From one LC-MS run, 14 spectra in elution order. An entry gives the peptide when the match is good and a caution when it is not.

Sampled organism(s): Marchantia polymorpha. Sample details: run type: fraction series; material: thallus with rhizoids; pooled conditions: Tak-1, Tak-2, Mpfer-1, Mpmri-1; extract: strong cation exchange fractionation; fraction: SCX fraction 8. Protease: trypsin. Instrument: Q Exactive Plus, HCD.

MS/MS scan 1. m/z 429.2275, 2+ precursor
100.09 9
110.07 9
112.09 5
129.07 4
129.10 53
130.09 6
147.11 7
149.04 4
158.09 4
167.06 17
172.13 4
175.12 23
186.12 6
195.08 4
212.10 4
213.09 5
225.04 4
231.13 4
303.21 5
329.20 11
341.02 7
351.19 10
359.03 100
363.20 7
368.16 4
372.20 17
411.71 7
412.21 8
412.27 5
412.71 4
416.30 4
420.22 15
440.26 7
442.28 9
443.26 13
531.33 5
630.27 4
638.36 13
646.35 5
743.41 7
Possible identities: unidentified
Measured neutral mass: 856.440 Da

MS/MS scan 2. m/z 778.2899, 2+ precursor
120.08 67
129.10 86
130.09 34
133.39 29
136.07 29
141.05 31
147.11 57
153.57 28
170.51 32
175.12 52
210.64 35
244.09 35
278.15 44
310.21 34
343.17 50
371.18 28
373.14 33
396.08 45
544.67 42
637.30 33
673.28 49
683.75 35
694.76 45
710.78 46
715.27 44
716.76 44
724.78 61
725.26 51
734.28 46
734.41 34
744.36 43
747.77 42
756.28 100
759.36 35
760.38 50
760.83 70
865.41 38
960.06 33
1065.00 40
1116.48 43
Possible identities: unknown
Measured neutral mass: 1554.565 Da

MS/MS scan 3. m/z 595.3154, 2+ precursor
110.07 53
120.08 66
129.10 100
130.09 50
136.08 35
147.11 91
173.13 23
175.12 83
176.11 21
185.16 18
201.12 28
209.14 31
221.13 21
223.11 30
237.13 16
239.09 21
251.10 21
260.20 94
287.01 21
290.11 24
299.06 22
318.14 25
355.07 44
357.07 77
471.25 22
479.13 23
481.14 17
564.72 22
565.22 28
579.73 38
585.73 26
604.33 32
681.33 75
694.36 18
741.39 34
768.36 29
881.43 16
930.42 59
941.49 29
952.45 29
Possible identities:
* FTSLHSAADIK (0.85)
* something unlisted (0.15)
Protein match: SEC7 domain-containing protein (AXG93_2637s1050, A0A176VEI4) | Measured neutral mass: 1188.616 Da
Fragment matches: y1 (147.11); y2 (260.20); y6 (604.33); y7 (741.39); y9 (941.49); y9^2 (471.25); b9 (930.42); y1-H2O (129.10); y1-NH3 (130.09); b3-H2O (318.14); a2 (221.13); H immonium (110.07); F immonium (120.08)

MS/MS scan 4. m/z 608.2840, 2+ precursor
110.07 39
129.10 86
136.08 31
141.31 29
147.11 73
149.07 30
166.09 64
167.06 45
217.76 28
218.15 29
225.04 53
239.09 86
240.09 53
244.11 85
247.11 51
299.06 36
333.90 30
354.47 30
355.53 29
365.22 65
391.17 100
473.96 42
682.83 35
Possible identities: no peptide assigned
Measured neutral mass: 1214.553 Da

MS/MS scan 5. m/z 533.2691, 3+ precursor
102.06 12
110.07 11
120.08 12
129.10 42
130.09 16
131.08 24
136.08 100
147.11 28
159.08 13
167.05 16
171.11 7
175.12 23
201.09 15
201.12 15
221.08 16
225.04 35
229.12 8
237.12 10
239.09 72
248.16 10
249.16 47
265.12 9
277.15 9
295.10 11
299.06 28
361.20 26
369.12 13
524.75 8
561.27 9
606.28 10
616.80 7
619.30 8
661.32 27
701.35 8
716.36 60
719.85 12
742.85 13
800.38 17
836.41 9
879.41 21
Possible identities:
* LYAENKYPSEEVR (0.85)
* something unlisted (0.15)
Protein match: Homeobox domain-containing protein (AXG93_1913s1230, A0A176WKA2) | Measured neutral mass: 1596.785 Da
Fragment matches: y1 (175.12); y5 (619.30); y6 (716.36); y7 (879.41); y11^2 (661.32); y12^2 (742.85); b2 (277.15); y10-H2O^2 (616.80); b6-H2O (701.35); b9-H2O^2 (524.75); a2 (249.16); E immonium (102.06); Y immonium (136.08)

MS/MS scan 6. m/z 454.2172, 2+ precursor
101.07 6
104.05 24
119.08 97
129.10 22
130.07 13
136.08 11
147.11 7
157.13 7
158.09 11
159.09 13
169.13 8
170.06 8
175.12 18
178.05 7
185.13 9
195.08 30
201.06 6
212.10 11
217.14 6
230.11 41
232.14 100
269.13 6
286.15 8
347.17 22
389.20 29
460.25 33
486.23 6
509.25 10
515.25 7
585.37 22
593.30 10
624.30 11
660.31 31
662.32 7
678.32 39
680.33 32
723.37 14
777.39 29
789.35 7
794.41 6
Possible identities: unidentified
Measured neutral mass: 906.420 Da

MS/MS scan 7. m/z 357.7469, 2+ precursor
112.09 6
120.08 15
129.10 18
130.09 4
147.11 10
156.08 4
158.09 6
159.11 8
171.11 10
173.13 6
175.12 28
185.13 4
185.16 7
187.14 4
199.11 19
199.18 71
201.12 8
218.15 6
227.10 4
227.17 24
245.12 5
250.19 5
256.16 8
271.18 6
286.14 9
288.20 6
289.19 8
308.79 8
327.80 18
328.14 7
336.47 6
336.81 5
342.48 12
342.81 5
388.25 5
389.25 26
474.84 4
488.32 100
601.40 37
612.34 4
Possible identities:
* LLAKAAK (0.85)
* something unlisted (0.15)
Measured neutral mass: 713.479 Da
Fragment matches: y1 (147.11); y2 (218.15); y3 (289.19); y5 (488.32); y6 (601.40); b2 (227.17); y1-H2O (129.10); y1-NH3 (130.09); y2-NH3 (201.12); y3-H2O (271.18); a2 (199.18); int. LA (185.13)

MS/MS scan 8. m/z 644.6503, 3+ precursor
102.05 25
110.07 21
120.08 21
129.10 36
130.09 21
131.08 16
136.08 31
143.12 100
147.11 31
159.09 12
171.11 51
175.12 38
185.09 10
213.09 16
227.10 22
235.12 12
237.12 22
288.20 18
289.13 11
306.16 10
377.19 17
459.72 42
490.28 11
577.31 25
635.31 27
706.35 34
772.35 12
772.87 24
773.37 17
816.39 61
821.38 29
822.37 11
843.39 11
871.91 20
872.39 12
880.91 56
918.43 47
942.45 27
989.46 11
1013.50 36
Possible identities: no confident match
Measured neutral mass: 1930.929 Da

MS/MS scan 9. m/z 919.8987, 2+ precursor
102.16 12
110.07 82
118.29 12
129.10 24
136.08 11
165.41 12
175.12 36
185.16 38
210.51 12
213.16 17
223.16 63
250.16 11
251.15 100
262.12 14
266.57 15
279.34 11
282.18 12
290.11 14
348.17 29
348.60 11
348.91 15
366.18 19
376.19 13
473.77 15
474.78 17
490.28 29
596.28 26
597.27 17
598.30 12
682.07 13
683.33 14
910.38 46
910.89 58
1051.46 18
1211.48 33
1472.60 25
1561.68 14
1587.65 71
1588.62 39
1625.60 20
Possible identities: no reliable match
Measured neutral mass: 1837.783 Da

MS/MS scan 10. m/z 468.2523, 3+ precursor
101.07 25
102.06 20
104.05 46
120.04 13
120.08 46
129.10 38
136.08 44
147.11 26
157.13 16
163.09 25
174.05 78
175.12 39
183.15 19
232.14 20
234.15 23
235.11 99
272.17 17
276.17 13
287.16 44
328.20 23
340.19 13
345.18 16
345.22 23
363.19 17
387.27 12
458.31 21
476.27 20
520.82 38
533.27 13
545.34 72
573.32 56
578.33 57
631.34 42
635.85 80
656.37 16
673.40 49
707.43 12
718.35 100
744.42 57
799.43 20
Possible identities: no confident match
Measured neutral mass: 1401.735 Da

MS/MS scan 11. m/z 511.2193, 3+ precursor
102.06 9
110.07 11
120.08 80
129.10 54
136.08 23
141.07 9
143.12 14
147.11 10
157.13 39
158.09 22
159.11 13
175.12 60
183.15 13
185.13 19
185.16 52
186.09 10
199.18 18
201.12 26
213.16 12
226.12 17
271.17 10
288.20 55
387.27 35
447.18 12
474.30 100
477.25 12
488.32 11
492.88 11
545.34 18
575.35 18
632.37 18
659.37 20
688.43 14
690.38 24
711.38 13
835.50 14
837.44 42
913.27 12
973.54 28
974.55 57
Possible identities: unidentified
Measured neutral mass: 1530.636 Da

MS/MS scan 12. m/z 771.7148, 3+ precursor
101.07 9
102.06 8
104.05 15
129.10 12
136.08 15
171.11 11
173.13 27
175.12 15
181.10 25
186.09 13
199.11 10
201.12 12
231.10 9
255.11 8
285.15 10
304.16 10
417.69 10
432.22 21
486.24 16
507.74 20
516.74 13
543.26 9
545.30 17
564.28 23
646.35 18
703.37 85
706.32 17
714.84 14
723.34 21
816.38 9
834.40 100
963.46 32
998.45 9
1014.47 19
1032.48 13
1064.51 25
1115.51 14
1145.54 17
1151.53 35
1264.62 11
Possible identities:
* GQSVQEYKGPMEAEGIVSYLK (0.50)
* something unlisted (0.50)
Measured neutral mass: 2312.123 Da
Fragment matches: b2 (186.09); y1-H2O (129.10); b3-H2O (255.11); Q immonium (101.07); E immonium (102.06); M immonium (104.05); Y immonium (136.08)

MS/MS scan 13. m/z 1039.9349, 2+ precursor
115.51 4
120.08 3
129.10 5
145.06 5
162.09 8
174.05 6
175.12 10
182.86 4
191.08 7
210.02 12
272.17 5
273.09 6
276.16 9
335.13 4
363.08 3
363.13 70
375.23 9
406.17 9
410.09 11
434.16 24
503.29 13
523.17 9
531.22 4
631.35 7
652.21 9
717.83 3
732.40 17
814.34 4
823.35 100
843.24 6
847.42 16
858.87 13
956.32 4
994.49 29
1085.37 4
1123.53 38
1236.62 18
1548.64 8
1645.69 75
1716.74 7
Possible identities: unassigned
Measured neutral mass: 2077.855 Da

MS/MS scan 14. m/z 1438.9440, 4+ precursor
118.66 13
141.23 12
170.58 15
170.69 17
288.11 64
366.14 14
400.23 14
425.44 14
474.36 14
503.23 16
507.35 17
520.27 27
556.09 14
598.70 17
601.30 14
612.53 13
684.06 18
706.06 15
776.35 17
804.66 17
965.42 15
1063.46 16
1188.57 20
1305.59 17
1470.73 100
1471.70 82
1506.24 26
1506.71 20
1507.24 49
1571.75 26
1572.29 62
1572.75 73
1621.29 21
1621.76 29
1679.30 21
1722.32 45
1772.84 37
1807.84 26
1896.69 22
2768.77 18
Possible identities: unidentified
Measured neutral mass: 5751.747 Da